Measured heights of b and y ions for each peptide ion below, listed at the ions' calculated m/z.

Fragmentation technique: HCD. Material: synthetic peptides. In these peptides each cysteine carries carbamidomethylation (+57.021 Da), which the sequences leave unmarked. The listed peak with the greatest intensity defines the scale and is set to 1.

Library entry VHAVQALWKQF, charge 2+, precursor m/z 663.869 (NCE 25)
Peak: 237.135 / 1.000 [b2]; Peak: 1090.604 / 0.813 [y9]
Peak: 294.145 / 0.709 [y2]; Peak: 905.499 / 0.627 [b8]
Peak: 719.420 / 0.625 [b7]; Peak: 581.330 / 0.572 [b10^2]
Peak: 308.172 / 0.496 [b3]; Peak: 614.335 / 0.447 [y10^2]
Peak: 1033.594 / 0.439 [b9]; Peak: 422.240 / 0.434 [y3]
Peak: 166.086 / 0.339 [y1]; Peak: 407.240 / 0.306 [b4]
Peak: 606.336 / 0.299 [b6]; Peak: 608.319 / 0.283 [y4]
Peak: 1019.567 / 0.260 [y8]; Peak: 535.299 / 0.201 [b5]
Peak: 920.499 / 0.158 [y7]; Peak: 792.440 / 0.123 [y6]

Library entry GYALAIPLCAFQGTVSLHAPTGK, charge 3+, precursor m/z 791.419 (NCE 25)
Peak: 892.462 / 1.000 [y17^2]; Peak: 476.250 / 0.227 [b5]
Peak: 949.004 / 0.214 [y18^2]; Peak: 292.129 / 0.194 [b3]
Peak: 984.522 / 0.174 [y19^2]; Peak: 589.334 / 0.138 [b6]
Peak: 787.393 / 0.101 [y15^2]; Peak: 221.092 / 0.069 [b2]
Peak: 402.235 / 0.066 [y4]; Peak: 405.213 / 0.063 [b4]
Peak: 959.502 / 0.053 [b9]; Peak: 1041.064 / 0.047 [y20^2]
Peak: 1076.583 / 0.043 [y21^2]; Peak: 473.272 / 0.040 [y5]
Peak: 1010.563 / 0.040 [y10]; Peak: 610.331 / 0.031 [y6]
Peak: 1067.584 / 0.029 [y11]; Peak: 1195.643 / 0.026 [y12]
Peak: 810.447 / 0.026 [y8]; Peak: 147.113 / 0.024 [y1]
Peak: 909.515 / 0.023 [y9]

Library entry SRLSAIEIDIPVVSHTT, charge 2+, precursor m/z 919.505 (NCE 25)
Peak: 859.975 / 1.000 [b16^2]; Peak: 1098.615 / 0.540 [b10]
Peak: 740.394 / 0.446 [y7]; Peak: 985.531 / 0.402 [b9]
Peak: 809.452 / 0.352 [b15^2]; Peak: 445.204 / 0.316 [y4]
Peak: 1393.805 / 0.299 [b13]; Peak: 358.172 / 0.238 [y3]
Peak: 853.478 / 0.235 [y8]; Peak: 1480.837 / 0.198 [b14]
Peak: 1294.737 / 0.159 [b12]; Peak: 544.273 / 0.153 [y5]
Peak: 870.504 / 0.081 [b8]; Peak: 757.420 / 0.081 [b7]
Peak: 968.505 / 0.076 [y9]; Peak: 741.396 / 0.071 [y14^2]
Peak: 628.378 / 0.060 [b6]; Peak: 1081.589 / 0.045 [y10]
Peak: 740.922 / 0.031 [b14^2]; Peak: 598.338 / 0.031 [b11^2]
Peak: 1210.631 / 0.031 [y11]; Peak: 647.872 / 0.027 [b12^2]
Peak: 515.294 / 0.024 [b5]; Peak: 697.406 / 0.024 [b13^2]
Peak: 549.811 / 0.020 [b10^2]; Peak: 1195.668 / 0.018 [b11]
Peak: 493.269 / 0.017 [b9^2]; Peak: 643.341 / 0.017 [y6]
Peak: 221.113 / 0.016 [y2]; Peak: 244.140 / 0.011 [b2]
Peak: 357.224 / 0.009 [b3]

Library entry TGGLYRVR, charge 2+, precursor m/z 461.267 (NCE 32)
Peak: 175.119 / 1.000 [y1]; Peak: 216.098 / 0.574 [b3]
Peak: 159.076 / 0.427 [b2]; Peak: 410.743 / 0.407 [y7^2]
Peak: 747.415 / 0.403 [b7]; Peak: 648.346 / 0.379 [b6]
Peak: 382.232 / 0.267 [y6^2]; Peak: 274.187 / 0.188 [y2]
Peak: 593.352 / 0.154 [y4]; Peak: 329.182 / 0.107 [b4]
Peak: 820.479 / 0.077 [y7]; Peak: 430.288 / 0.062 [y3]
Peak: 297.180 / 0.055 [y4^2]; Peak: 763.457 / 0.049 [y6]
Peak: 353.722 / 0.045 [y5^2]; Peak: 374.211 / 0.041 [b7^2]

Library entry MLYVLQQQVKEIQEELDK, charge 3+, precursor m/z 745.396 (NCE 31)
Peak: 995.528 / 1.000 [y16^2]; Peak: 864.462 / 0.869 [y14^2]
Peak: 245.132 / 0.659 [b2]; Peak: 913.997 / 0.512 [y15^2]
Peak: 408.195 / 0.380 [b3]; Peak: 807.920 / 0.193 [y13^2]
Peak: 1052.070 / 0.172 [y17^2]; Peak: 262.140 / 0.166 [y2]
Peak: 1131.589 / 0.157 [y9]; Peak: 1003.494 / 0.142 [y8]
Peak: 761.368 / 0.134 [y6]; Peak: 743.891 / 0.127 [y12^2]
Peak: 504.266 / 0.114 [y4]; Peak: 147.113 / 0.109 [y1]
Peak: 874.452 / 0.107 [y7]; Peak: 1004.523 / 0.105 [b8]
Peak: 1230.658 / 0.100 [y10]; Peak: 375.224 / 0.099 [y3]
Peak: 987.024 / 0.099 [b16^2]; Peak: 507.264 / 0.085 [b4]
Peak: 865.961 / 0.080 [b14^2]; Peak: 633.309 / 0.079 [y5]
Peak: 1358.716 / 0.067 [y11]; Peak: 566.298 / 0.053 [y9^2]
Peak: 615.832 / 0.018 [y10^2]; Peak: 620.348 / 0.017 [b5]
Peak: 679.862 / 0.016 [y11^2]

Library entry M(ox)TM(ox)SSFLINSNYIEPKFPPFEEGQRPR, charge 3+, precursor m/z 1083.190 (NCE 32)
Peak: 606.810 / 1.000 [y10^2]; Peak: 792.918 / 0.541 [y13^2]
Peak: 1153.072 / 0.399 [y19^2]; Peak: 1209.614 / 0.304 [y20^2]
Peak: 1339.690 / 0.230 [y22^2]; Peak: 1426.722 / 0.215 [y24^2]
Peak: 249.090 / 0.205 [b2]; Peak: 1266.156 / 0.205 [y21^2]
Peak: 680.344 / 0.146 [y11^2]; Peak: 1096.050 / 0.138 [y18^2]
Peak: 396.126 / 0.121 [b3]; Peak: 558.283 / 0.115 [y9^2]
Peak: 1212.612 / 0.108 [y10]; Peak: 272.172 / 0.078 [y2]
Peak: 857.439 / 0.077 [y14^2]; Peak: 913.981 / 0.068 [y15^2]
Peak: 175.119 / 0.064 [y1]; Peak: 742.395 / 0.062 [y6]
Peak: 995.513 / 0.059 [y16^2]; Peak: 613.353 / 0.052 [y5]

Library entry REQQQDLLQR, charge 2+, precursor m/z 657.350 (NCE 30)
Peak: 785.354 / 1.000 [b6]; Peak: 529.346 / 0.967 [y4]
Peak: 175.119 / 0.358 [y1]; Peak: 1139.580 / 0.283 [b9]
Peak: 1011.522 / 0.226 [b8]; Peak: 898.438 / 0.216 [b7]
Peak: 286.151 / 0.213 [b2]; Peak: 1157.591 / 0.124 [y9]
Peak: 1028.548 / 0.060 [y8]; Peak: 414.210 / 0.046 [b3]
Peak: 644.373 / 0.046 [y5]; Peak: 449.723 / 0.044 [b7^2]
Peak: 416.262 / 0.043 [y3]; Peak: 900.490 / 0.027 [y7]
Peak: 670.327 / 0.025 [b5]; Peak: 542.268 / 0.025 [b4]
Peak: 772.431 / 0.018 [y6]; Peak: 393.180 / 0.018 [b6^2]
Peak: 506.265 / 0.018 [b8^2]; Peak: 303.178 / 0.017 [y2]

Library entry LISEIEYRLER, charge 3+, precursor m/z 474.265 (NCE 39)
Peak: 597.809 / 1.000 [y9^2]; Peak: 175.119 / 0.503 [y1]
Peak: 368.709 / 0.339 [y5^2]; Peak: 489.772 / 0.259 [y7^2]
Peak: 848.440 / 0.248 [b7]; Peak: 654.351 / 0.159 [y10^2]
Peak: 417.246 / 0.093 [y3]; Peak: 227.175 / 0.088 [b2]
Peak: 554.293 / 0.068 [y8^2]; Peak: 556.334 / 0.057 [b5]
Peak: 304.162 / 0.044 [y2]; Peak: 433.230 / 0.043 [y6^2]
Peak: 736.410 / 0.026 [y5]; Peak: 865.453 / 0.025 [y6]
Peak: 287.177 / 0.017 [y4^2]; Peak: 314.207 / 0.010 [b3]
Peak: 573.347 / 0.006 [y4]